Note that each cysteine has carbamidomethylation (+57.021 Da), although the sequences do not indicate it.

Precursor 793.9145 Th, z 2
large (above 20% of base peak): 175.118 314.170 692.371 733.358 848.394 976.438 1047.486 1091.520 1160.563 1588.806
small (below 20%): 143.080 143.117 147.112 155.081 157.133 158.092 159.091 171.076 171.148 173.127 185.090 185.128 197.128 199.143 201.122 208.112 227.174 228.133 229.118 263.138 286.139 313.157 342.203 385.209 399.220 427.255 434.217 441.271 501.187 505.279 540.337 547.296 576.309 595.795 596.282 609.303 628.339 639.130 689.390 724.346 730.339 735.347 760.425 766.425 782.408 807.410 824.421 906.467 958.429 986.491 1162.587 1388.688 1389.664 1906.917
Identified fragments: [(175.118, "y1"), (434.217, "y3"), (547.296, "y4"), (733.358, "y6"), (848.394, "y7"), (976.438, "y8"), (1047.486, "y9"), (1160.563, "y10"), (1388.688, "y12"), (199.143, "b2"), (314.170, "b3"), (427.255, "b4"), (540.337, "b5"), (158.092, "y1-NH3"), (958.429, "y8-H2O"), (171.148, "a2"), (157.133, "internal LA-CO"), (185.128, "internal LA"), (201.122, "internal DL-CO"), (227.174, "internal LL"), (229.118, "internal DL"), (342.203, "internal DLL"), (399.220, "internal ADIV"), (441.271, "internal VDLL")]
Likeliest peptide: VVDLLAQDADIVCR
Assignment confidence: confident, 99%
Mods: only the fixed ones | Elemental formula: C67H115N19O23S | Mass error: +0.7 ppm | Bonds covered: 10 of 13 | From protein: Adenylosuccinate synthetase isozyme 2 (ADSS2, P30520) | Measured neutral mass: 1585.814 Da | Residues whose order the peaks leave open: A9-D10, V12-C13

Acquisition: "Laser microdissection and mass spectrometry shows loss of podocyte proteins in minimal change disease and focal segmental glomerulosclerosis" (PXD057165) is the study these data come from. The sample originates from Homo sapiens. Recorded for this sample: material: kidney glomeruli (laser-microdissected, FFPE biopsy); clinical group: control (time zero kidney transplant). Cleaved with trypsin. Source instrument: Q Exactive.